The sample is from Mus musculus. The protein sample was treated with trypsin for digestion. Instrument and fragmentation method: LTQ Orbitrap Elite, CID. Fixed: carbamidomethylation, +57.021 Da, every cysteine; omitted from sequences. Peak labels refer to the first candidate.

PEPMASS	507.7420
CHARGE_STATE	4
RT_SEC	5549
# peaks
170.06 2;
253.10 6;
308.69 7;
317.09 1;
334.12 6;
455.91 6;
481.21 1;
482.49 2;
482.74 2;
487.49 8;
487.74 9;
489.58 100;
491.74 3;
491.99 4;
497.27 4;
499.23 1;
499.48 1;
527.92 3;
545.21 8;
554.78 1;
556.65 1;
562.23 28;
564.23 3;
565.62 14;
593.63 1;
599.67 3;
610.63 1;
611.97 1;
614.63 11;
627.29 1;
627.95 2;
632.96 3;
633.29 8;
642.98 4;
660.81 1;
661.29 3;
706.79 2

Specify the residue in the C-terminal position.
Lysine, symbol K.

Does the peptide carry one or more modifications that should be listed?
Yes, modified as follows: oxidation on M2.

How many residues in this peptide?
16 residues long.

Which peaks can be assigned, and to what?
* 308.69 = y5++
* 497.27 = y8++
* 554.78 = y9++
* 489.58 = y12+++
* 527.92 = y13+++
* 565.62 = y14+++
* 614.63 = y15+++
* 334.12 = b2
* 562.23 = b4
* 706.79 = b11++
* 627.95 = b15+++
* 491.74 = p-CH4SO++++
* 491.99 = p-CH4SO++++ 13C

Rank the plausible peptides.
  WM[+15.9949]IDSRDDFTEERLAK - 99%

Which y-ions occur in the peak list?
y5, y8, y9, y12, y13, y14 and y15.